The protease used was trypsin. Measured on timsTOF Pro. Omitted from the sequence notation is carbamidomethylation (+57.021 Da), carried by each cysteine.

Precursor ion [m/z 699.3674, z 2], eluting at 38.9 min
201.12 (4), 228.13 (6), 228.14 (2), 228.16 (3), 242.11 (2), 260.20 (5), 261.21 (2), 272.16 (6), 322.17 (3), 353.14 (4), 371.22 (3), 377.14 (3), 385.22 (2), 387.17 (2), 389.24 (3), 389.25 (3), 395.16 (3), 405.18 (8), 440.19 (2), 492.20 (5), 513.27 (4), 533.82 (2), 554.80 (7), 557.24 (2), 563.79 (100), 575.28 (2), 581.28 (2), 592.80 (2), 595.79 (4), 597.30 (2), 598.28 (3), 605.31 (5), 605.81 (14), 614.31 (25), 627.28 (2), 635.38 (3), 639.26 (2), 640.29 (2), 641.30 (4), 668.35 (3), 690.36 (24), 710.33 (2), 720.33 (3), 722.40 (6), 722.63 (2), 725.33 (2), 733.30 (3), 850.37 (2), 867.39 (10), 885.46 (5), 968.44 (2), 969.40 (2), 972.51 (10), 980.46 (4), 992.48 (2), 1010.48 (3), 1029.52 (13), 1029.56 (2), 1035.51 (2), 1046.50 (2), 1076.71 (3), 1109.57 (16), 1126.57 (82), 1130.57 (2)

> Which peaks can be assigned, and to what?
[(260.20, "y2"), (389.24, "y3"), (635.38, "y5"), (722.40, "y6"), (885.46, "y7"), (972.51, "y8"), (1029.52, "y9"), (1126.57, "y10"), (563.79, "y10^2"), (614.31, "y11^2"), (272.16, "b3"), (513.27, "b6"), (1109.57, "y10-NH3"), (554.80, "y10-H2O^2"), (605.31, "y11-H2O^2"), (605.81, "y11-NH3^2"), (690.36, "parent-H2O^2"), (242.11, "internal PGS"), (395.16, "internal GSYS"), (405.18, "internal PGSY")]

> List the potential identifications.
GLTPGSYSFVELK
Certainty: 99%

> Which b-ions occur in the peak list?
b3 and b6.